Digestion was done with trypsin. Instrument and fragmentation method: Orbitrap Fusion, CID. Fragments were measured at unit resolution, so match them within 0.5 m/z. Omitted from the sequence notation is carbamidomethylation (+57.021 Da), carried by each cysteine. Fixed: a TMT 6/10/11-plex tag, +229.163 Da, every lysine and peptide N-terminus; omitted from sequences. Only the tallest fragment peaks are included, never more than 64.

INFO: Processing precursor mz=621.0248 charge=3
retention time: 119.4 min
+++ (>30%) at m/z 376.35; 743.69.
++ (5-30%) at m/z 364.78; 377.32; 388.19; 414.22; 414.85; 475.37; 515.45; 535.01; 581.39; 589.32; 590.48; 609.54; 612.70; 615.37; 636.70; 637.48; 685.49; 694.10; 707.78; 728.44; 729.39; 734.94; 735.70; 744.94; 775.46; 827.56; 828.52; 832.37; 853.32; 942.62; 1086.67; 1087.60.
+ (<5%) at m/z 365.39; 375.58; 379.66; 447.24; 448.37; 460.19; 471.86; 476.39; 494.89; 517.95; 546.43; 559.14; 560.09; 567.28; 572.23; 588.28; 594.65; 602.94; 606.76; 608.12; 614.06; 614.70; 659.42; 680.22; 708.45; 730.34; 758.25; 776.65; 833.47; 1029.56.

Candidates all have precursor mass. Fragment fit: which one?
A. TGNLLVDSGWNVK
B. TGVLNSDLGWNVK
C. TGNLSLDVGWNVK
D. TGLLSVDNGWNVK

A. Match counts for b and y ions: 16 for A, 8 for B, 10 for C and 9 for D.

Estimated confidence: 99%
Fragment assignments: 743.69 [b(12)(2+)]; 376.35 [y(1)]; 589.32 [y(3)]; 475.37 [y(2)]; 535.01 [b(9)-H2O(2+)]; 377.32 [y(1) 13C]; 1086.67 [b(9)]; 615.37 [b(4)]; 827.56 [b(6)]; 590.48 [y(3) 13C]; 414.22 [b(6)(2+)]; 728.44 [b(5)]; 1087.60 [b(9) 13C]; 694.10 [b(11)(2+)]; 636.70 [b(10)(2+)]; 942.62 [b(7)]; 775.46 [y(4)]; 729.39 [b(5) 13C]; 476.39 [y(2) 13C]; 517.95 [y(7)(2+)]; 1029.56 [b(8)]; 567.28 [y(8)(2+)]; 776.65 [y(4) 13C]